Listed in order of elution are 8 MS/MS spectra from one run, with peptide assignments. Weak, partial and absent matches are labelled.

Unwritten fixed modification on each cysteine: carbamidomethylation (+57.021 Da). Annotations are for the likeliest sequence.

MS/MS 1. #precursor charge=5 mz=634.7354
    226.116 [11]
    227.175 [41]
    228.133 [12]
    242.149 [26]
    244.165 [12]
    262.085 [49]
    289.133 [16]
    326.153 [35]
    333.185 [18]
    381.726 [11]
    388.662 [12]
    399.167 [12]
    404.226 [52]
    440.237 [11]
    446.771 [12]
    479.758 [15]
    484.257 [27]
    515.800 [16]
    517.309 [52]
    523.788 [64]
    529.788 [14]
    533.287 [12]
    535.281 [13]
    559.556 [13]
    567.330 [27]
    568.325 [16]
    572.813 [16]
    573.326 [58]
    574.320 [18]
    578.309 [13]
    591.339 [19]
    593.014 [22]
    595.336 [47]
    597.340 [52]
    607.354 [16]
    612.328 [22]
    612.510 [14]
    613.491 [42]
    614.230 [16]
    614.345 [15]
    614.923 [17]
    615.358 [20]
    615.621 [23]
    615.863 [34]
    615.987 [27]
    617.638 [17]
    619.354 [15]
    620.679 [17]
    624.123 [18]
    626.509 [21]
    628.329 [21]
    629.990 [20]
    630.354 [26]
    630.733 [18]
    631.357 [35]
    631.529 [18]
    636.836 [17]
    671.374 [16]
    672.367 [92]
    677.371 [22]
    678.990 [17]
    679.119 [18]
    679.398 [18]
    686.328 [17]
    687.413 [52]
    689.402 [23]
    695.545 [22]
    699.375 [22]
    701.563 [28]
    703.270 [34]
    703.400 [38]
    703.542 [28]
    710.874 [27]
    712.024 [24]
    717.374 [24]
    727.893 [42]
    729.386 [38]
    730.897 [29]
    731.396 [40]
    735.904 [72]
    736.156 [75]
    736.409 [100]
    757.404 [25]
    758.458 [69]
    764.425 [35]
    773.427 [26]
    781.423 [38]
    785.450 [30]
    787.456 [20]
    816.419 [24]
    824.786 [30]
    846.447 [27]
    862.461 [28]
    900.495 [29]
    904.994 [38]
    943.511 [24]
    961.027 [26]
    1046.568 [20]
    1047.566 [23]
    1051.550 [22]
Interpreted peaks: y3 +SAR = 333.185, y4 +A = 404.226, y5 +I = 517.309, y7 +GI = 687.413, y8 +A = 758.458, y10 +CK = 1046.568, y10++ = 523.788, y11++ +V = 573.326, y14++ +DSL = 730.897, y15++ +T = 781.423, b2 +NM[+15.9949] = 262.085, prec-H2O^5 = 630.733, y14++ isotope = 731.396, y10 isotope = 1047.566
Match: NM[+15.9949]SVIAHVDHGKSTLTDSLVCKAGIIASAR as its M+2 isotope [90%]

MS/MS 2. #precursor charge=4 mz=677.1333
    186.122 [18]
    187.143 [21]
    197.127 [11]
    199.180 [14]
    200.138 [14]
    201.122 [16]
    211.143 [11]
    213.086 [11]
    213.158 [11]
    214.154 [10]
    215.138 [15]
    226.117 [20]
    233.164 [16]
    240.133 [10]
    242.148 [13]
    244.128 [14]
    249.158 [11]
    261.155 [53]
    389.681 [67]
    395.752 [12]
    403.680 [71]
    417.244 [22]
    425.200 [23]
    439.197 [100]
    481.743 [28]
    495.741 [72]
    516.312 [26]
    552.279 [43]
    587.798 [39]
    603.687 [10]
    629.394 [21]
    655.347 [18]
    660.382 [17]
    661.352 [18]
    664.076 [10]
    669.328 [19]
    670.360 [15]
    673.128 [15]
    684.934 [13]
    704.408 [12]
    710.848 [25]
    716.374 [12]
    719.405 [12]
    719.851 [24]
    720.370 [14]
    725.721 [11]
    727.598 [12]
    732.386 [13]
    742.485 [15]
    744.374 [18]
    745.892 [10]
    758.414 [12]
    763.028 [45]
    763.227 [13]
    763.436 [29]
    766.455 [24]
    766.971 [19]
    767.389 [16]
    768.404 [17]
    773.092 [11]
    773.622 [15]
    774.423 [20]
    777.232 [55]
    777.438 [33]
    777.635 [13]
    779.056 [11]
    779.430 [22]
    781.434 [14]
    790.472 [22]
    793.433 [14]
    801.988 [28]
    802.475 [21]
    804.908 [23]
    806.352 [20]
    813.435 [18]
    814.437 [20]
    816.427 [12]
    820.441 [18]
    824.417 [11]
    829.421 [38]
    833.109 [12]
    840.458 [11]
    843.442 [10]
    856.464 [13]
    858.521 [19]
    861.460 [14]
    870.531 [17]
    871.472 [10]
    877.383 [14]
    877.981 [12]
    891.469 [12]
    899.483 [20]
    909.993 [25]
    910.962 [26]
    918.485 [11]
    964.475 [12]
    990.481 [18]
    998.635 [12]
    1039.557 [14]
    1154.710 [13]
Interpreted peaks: y2 +NK = 261.155, y4 +GV = 417.244, y5 +V = 516.312, y6 +I = 629.394, y7 +L = 742.485, y8 +Q = 870.531, y9 +K = 998.635, y11 +GV = 1154.710, y13++ +TL = 684.934, y14++ +Y = 766.455, y15++ +A = 801.988, y16++ +L = 858.521, b7 = 806.352, b7++ = 403.680, b8 +A = 877.383, b8++ = 439.197, b9 +L = 990.481, b9++ = 495.741, b10++ +L = 552.279, b11++ +A = 587.798, b12++ +Y = 669.328, b13++ +T = 719.851, b15++ +LG = 804.908, b17++ +VK = 918.485, b18+++ +Q = 655.347, y2-NH3 = 244.128, b13-H2O++ = 710.848, b14-H2O++ = 767.389, b17-NH3++ = 909.993, internal-TL-CO = 187.143, internal-TL-H2O = 197.127, internal-IV = 213.158, internal-QL-CO = 214.154, internal-TL = 215.138, internal-QL = 242.148
Match: N[-17.0265]GQTREHALLAYTLGVKQLIVGVNK [55%] or NGQ[-17.0265]TREHALLAYTLGVKQLIVGVNK [10%]

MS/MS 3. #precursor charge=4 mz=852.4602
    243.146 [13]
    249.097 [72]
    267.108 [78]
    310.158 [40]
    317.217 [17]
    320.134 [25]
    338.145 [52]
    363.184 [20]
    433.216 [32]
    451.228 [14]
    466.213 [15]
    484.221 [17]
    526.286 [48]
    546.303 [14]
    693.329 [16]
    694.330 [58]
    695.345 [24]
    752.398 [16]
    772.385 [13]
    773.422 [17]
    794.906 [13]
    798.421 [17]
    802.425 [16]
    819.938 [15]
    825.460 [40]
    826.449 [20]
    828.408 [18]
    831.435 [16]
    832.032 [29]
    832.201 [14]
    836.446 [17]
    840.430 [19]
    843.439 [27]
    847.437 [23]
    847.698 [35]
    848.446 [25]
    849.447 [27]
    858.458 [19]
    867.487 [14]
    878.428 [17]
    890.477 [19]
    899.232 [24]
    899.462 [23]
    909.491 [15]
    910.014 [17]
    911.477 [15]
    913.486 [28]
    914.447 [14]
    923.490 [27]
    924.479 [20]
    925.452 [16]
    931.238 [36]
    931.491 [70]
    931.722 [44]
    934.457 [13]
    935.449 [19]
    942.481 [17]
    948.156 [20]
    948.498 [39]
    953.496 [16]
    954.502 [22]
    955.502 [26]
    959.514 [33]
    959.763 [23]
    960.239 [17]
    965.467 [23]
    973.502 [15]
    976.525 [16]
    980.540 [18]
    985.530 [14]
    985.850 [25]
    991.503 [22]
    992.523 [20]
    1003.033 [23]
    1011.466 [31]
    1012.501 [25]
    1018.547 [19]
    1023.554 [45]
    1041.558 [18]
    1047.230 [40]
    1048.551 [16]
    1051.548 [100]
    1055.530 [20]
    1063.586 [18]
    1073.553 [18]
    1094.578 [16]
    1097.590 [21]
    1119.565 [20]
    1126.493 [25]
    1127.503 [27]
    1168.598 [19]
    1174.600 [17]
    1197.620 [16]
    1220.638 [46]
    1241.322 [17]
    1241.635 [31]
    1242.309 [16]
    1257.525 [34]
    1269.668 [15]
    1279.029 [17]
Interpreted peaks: y3 +SEK = 363.184, y6 +PAY = 694.330, y9 +STE = 1011.466, y10 +D = 1126.493, y11 +M = 1257.525, y12++ +K = 693.329, y17++ = 934.457, y21++ = 1168.598, y27+++ = 985.530, b2 +EH = 267.108, b3 +A = 338.145, b4 +L = 451.228, b7 +LAY = 798.421, b8 +T = 899.462, y17-H2O++ = 925.452, b2-H2O = 249.097, b3-H2O = 320.134, b4-H2O = 433.216, b5-H2O = 546.303, b10-H2O = 1051.548, b10-H2O++ = 526.286, prec-H2O++++ = 847.437, prec-NH3++++ = 847.698, y10 isotope = 1127.503
Match: EHALLAYTLGVKQLIVGVNKMDSTEPAYSEK as its M+2 isotope [65%] or EHALLAYTLGVKQ[+0.9840]LIVGVNKMDSTEPAYSEK as its M+1 isotope [15%] or EHALLAYTLGVKQLIVGVN[+0.9840]KMDSTEPAYSEK as its M+1 isotope [10%]

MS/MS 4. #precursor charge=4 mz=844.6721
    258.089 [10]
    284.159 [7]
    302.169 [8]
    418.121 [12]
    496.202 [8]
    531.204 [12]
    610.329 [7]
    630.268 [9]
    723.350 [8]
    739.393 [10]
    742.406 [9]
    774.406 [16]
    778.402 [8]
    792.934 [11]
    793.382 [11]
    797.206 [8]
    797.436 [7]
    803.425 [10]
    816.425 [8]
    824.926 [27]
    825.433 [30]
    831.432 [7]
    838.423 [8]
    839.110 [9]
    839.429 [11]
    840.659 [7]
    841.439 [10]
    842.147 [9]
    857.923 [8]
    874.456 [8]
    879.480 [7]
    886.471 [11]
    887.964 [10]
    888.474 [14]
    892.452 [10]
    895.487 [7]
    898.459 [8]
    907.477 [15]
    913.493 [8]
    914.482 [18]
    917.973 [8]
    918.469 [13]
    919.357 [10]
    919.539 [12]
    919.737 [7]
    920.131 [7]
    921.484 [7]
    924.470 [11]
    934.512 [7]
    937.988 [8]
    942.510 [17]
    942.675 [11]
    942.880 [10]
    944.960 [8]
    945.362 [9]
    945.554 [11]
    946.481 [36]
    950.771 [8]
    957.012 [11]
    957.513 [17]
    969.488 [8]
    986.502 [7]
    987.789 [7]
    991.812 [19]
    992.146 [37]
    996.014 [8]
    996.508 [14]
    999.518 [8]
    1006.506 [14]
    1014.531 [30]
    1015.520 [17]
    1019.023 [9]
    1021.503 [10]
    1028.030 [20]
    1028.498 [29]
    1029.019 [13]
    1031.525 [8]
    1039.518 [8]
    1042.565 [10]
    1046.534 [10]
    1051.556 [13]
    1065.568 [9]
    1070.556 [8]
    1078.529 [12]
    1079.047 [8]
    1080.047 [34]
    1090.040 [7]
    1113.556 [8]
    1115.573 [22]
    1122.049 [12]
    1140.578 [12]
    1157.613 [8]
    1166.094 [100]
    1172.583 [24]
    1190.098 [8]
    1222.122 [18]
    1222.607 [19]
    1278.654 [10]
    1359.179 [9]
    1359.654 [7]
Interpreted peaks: y13++ = 774.406, y14++ +T = 824.926, y15++ +W = 917.973, y16++ +G = 946.481, y17++ +Y = 1028.030, y18++ +T = 1078.529, y19++ +S = 1122.049, y20++ +T = 1172.583, y21++ +V = 1222.122, y22++ +I = 1278.654, y25+++ +PCC = 991.812, y7-NH3 = 816.425, y13-CH4SO++ = 742.406, y14-CH4SO++ = 792.934, y16-CH4SO++ = 914.482, y16-NH3++ = 937.988, y17-CH4SO++ = 996.014, y17-H2O++ = 1019.023, y18-CH4SO++ = 1046.534, y20-CH4SO++ = 1140.578, b10-H2O = 1113.556, y14++ isotope = 825.433, y15++ isotope = 918.469, y25+++ isotope = 992.146, y17-CH4SO++ isotope = 996.508
Match: LVTSPCCIVTSTYGWTANMERIM[+15.9949]KAQALR as its M+2 isotope [55%] or LVTSPCCIVTSTYGWTANM[+15.9949]ERIMKAQALR as its M+2 isotope [35%]

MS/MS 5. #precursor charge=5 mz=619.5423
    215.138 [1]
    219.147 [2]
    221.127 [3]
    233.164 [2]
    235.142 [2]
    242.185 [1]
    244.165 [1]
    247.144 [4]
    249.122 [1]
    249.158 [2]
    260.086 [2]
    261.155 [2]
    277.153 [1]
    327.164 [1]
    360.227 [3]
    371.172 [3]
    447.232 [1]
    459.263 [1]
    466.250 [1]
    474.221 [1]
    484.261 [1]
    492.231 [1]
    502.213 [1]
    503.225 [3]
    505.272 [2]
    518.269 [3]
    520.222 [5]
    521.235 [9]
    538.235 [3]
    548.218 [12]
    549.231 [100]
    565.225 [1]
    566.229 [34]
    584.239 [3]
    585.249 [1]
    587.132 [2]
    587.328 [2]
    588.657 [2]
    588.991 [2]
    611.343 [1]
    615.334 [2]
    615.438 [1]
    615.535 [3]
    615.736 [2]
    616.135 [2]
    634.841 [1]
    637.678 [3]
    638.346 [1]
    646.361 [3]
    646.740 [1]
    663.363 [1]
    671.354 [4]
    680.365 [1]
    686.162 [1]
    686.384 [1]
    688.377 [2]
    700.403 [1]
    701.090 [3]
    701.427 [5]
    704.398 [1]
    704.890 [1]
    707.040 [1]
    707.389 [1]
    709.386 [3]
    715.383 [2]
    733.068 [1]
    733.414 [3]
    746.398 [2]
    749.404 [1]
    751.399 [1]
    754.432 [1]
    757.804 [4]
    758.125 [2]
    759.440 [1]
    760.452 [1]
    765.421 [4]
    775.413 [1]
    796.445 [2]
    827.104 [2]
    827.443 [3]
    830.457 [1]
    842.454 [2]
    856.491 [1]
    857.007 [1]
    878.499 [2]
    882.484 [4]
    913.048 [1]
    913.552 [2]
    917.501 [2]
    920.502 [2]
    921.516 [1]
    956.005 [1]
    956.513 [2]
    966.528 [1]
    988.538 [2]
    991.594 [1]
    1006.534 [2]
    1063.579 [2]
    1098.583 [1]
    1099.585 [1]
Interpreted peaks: y3 +GGK = 261.155, y4 +W = 447.232, y5 +A = 518.269, y6 +K = 646.361, y7 +L = 759.440, y9 +SA = 917.501, y9++ = 459.263, y10 +A = 988.538, y17++ = 882.484, y17+++ = 588.657, y18++ +F = 956.005, y18+++ = 637.678, y19++ +T = 1006.534, y19+++ = 671.354, y21++ +AL = 1098.583, y23+++ +PW = 827.104, b3 +CPL = 371.172, b4 +L = 484.261, b8 = 966.528, y11-NH3 = 1099.585, y16-NH3++ = 830.457, b4-H2O = 466.250, prec-H2O^5 = 615.334, prec-NH3^5 = 615.535, y17+++ isotope = 588.991, prec-NH3^5 isotope = 615.736, y23+++ isotope = 827.443, y18++ isotope = 956.513
Match: CPLLKPWALTFSYGRALQASALKAWGGK as its M+3 isotope [90%]

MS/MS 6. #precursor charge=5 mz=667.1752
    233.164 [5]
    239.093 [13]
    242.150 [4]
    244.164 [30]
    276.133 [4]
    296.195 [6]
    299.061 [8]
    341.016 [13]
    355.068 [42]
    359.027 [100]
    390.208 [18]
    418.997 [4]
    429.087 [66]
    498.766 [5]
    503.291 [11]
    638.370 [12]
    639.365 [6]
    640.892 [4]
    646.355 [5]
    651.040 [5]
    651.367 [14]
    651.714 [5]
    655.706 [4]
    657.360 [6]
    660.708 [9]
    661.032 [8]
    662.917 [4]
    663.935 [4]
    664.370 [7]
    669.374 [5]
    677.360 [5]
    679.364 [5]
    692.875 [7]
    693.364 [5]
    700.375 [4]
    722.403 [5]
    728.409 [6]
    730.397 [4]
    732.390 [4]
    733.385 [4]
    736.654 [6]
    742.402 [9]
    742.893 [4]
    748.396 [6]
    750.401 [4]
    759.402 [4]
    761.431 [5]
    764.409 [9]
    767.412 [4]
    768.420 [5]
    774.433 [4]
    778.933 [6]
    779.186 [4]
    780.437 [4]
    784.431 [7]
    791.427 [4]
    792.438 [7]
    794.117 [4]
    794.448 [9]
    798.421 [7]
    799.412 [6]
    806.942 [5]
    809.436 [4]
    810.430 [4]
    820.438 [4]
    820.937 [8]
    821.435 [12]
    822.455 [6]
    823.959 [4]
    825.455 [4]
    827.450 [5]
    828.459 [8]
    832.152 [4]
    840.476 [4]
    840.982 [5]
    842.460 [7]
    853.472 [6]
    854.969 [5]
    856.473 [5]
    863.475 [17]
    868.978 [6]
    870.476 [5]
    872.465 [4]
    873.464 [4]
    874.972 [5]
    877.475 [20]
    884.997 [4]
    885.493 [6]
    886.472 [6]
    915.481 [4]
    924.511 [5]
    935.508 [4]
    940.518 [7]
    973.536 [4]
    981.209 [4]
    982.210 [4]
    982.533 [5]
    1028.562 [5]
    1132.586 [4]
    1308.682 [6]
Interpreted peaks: y4 = 390.208, y5 +L = 503.291, y10 = 1028.562, y13++ +WYR = 767.412, y14++ +L = 823.959, y17++ +VVT = 973.536, y25+++ = 981.209, b3 +AFG = 276.133, b12++ = 692.875, b13++ +V = 742.402, b15++ +VT = 842.460, b22+++ = 872.465, y8-NH3 = 827.450, y9-NH3 = 924.511, y8-NH3 isotope = 828.459
Match: AFGIPIRVYTHEVVTLWYRSPEVLLGSAR as its M+2 isotope [85%]

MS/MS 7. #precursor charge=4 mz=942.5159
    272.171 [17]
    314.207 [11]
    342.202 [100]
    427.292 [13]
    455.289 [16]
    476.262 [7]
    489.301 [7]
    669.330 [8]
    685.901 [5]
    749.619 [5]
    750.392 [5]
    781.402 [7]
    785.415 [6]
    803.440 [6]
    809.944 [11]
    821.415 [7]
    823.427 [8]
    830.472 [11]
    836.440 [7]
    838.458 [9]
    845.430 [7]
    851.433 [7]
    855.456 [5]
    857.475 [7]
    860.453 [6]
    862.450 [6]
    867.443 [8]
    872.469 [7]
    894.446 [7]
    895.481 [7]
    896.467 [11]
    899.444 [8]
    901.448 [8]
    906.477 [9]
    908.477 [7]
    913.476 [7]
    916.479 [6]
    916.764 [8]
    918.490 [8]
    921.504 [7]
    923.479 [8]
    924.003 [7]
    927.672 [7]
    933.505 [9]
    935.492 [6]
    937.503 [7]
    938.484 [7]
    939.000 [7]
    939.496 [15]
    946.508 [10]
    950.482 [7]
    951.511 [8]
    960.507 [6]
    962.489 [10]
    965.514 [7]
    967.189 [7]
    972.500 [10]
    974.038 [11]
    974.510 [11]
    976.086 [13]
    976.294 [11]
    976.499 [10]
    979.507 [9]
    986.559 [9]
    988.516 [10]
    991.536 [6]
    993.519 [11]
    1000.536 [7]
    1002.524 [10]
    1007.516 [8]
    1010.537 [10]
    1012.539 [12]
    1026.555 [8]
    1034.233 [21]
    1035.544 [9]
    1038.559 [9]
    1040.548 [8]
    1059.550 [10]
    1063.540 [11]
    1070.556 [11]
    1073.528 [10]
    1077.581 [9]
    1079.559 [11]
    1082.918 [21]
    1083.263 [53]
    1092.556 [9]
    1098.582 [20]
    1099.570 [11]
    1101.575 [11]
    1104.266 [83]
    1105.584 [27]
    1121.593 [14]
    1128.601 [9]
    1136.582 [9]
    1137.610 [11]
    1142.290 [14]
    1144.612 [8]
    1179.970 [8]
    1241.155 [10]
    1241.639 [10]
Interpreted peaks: y5 = 489.301, y8 +NNL = 830.472, y13++ = 685.901, y15++ +M[+15.9949]T = 809.944, y16++ +G = 838.458, y19++ +TGI = 974.038, y22++ +LVD = 1137.610, y32+++ = 1142.290, y33+++ +I = 1179.970, b3 +IDI = 342.202, b4 +I = 455.289, b14++ = 803.440, y19-NH3++ = 965.514, y22-H2O++ = 1128.601, a3 = 314.207, a4 = 427.292
Match: IDIIPN[+0.9840]PQERTLTLVDTGIGM[+15.9949]TKADLINNLGTIAK as its M+1 isotope [55%] or IDIIPNPQERTLTLVDTGIGM[+15.9949]TKADLINNLGTIAK as its M+2 isotope [25%] or IDIIPNPQ[+0.9840]ERTLTLVDTGIGM[+15.9949]TKADLINNLGTIAK as its M+1 isotope [10%]

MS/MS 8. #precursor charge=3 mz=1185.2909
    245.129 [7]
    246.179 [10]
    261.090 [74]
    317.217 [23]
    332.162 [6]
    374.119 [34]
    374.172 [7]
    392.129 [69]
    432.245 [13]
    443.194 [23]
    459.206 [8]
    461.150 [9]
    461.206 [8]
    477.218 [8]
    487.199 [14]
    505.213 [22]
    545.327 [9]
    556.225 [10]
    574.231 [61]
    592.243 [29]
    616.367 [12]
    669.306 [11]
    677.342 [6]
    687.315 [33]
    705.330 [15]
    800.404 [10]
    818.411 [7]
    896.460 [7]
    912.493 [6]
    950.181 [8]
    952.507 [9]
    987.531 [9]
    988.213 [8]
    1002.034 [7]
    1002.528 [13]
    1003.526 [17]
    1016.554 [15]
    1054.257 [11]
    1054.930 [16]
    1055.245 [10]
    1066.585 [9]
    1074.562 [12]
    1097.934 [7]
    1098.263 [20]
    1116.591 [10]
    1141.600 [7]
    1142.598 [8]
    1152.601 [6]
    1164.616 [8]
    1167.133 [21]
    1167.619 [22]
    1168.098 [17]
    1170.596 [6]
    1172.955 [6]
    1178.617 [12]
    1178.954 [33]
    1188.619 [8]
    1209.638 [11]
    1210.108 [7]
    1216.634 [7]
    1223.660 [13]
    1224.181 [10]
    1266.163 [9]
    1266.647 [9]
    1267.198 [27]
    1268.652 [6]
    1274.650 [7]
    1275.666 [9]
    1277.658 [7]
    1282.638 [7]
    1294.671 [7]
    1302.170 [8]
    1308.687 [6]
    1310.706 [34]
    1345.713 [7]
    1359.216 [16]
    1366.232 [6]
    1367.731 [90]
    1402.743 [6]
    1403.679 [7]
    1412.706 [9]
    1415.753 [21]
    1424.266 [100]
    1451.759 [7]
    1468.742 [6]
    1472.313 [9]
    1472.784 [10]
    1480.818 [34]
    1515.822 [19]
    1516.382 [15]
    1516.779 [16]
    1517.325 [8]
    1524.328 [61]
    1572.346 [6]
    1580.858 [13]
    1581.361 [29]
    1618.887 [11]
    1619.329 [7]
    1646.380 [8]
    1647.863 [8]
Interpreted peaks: y2 +VK = 246.179, y3 +A = 317.217, y4 +D = 432.245, y5 +L = 545.327, y6 +A = 616.367, y9 +CNI = 1003.526, y10 +A = 1074.562, y17++ = 952.507, y18++ +V = 1002.034, y20++ +TK = 1116.591, y21++ +T = 1167.133, y22++ +I = 1223.660, y23++ +S = 1267.198, y24++ +S = 1310.706, y25++ +N = 1367.731, y26++ +I = 1424.266, y27++ +I = 1480.818, y28++ +S = 1524.328, y29++ +L = 1580.858, y30++ +M = 1646.380, y30+++ = 1097.934, y31+++ +M = 1141.600, b2 +EM = 261.090, b3 +M = 392.129, b4 +L = 505.213, b5 +S = 592.243, b6 +I = 705.330, b7 +I = 818.411, b26++ = 1468.742, y11-NH3 = 1170.596, y25-NH3++ = 1359.216, y26-NH3++ = 1415.753, y27-NH3++ = 1472.313, y28-NH3++ = 1515.822, y29-NH3++ = 1572.346, b3-H2O = 374.119, b4-H2O = 487.199, b5-H2O = 574.231, b6-H2O = 687.315, b7-H2O = 800.404, b13-H2O = 1403.679, b23-H2O++ = 1266.163, b23-NH3++ = 1266.647, a4 = 477.218, prec-H2O+++ = 1178.617, prec-NH3+++ = 1178.954, internal-ML = 245.129, internal-MLS = 332.162, y18++ isotope = 1002.528, y30+++ isotope = 1098.263, y29++ isotope = 1581.361
Match: EMMLSIINSSITTKVISRWSSLACNIALDAVK as its M+2 isotope [99%]

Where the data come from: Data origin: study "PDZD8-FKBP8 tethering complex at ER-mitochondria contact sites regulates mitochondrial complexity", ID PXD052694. This one is from Mus musculus. The sample: strain: Neuro2a; material: cells; genotype: Pdzd8-V5-TurboID knock-in; treatment: biotin; dose: 50 µM; time: 30 min; medium: DMEM complete; extract: streptavidin-enriched biotinylated peptides. Enzymatic digestion was performed using trypsin. Acquisition was done on Q Exactive.